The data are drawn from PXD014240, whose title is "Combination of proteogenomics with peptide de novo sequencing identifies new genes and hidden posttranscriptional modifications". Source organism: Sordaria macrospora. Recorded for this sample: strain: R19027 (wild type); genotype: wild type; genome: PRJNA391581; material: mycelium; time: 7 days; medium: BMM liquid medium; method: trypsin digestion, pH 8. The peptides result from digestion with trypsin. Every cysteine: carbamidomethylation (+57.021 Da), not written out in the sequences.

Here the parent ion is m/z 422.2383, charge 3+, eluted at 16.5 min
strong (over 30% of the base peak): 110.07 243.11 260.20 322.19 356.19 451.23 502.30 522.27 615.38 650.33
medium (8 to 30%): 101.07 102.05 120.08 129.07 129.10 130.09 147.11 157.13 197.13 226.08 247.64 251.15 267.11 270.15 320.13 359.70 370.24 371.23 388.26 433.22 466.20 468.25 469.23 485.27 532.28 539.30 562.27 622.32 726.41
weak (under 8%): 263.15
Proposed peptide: ALHEAQINQLK
Confidence: very strong, 99%
Molecular formula: C55H93N17O17; Error: -0.4 ppm; Bond coverage: 8 of 10; Protein: Condensin complex subunit 2 (SMACR_00613, A0A8S8ZHB1); Residues: 48-58; Observed mass: 1263.693 Da; Order not shown by the fragments: A1-H3
Fragment matches: 102.05 (imm E), 110.07 (imm H), 129.10 (y1-H2O), 130.09 (y1-NH3), 147.11 (y1), 157.13 (a2), 243.11 (int. NQ), 251.15 (int. LH), 260.20 (y2), 267.11 (int. HE), 322.19 (b3), 356.19 (int. QIN), 370.24 (y3-H2O), 371.23 (y3-NH3), 388.26 (y3), 433.22 (b4-H2O), 451.23 (b4), 466.20 (int. HEAQ), 485.27 (y4-NH3), 502.30 (y4), 522.27 (b5), 532.28 (y9-NH3^2), 615.38 (y5), 650.33 (b6), 726.41 (y6-NH3)